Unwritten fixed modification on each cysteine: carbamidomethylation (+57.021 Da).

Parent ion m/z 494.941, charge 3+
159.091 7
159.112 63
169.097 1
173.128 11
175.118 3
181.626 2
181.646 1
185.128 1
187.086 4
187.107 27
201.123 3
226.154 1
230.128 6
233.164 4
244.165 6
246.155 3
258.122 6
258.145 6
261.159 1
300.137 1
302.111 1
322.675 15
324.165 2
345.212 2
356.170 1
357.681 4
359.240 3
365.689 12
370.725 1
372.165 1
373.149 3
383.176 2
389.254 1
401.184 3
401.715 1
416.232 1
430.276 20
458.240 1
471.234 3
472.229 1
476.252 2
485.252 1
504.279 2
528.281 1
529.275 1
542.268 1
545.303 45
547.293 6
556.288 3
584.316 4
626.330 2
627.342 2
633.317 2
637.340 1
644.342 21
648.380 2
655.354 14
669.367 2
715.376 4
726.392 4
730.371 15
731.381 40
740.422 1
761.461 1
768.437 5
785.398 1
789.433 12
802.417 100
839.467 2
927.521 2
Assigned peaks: 159.112 a2, 169.097 b2-H2O, 187.107 b2, 226.154 y2-H2O, 244.165 y2, 300.137 internal-PAM, 322.675 y6++, 324.165 b3, 345.212 y3, 372.165 internal-SHF, 401.184 internal-PAMT, 458.240 y4-H2O, 471.234 b4, 476.252 y4, 485.252 internal-SHFI, 529.275 y5-H2O, 547.293 y5, 584.316 b5, 626.330 y6-H2O, 637.340 b6-H2O, 644.342 y6, 655.354 b6, 715.376 y7, 768.437 b7, 839.467 b8
Assignment: VSHFIAIAPAMTPK
Certainty: 99%
Calculated mass: 1481.8065 Da
Intensity explained: 35%
From protein: Sterol esterase TGL1 (TGL1, P34163)
Protein positions: 221-234
Stretches of unproven order: V1-S2, P13-K14

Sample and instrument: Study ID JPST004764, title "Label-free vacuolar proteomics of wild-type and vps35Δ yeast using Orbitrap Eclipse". The origin of the sample is Saccharomyces cerevisiae. Conditions of this sample: strain: BY4741; material: isolated vacuoles; genotype: vps35 deletion; time: stationary phase. The protein sample was treated with trypsin for digestion. Instrument = Orbitrap Eclipse; fragmentation = HCD.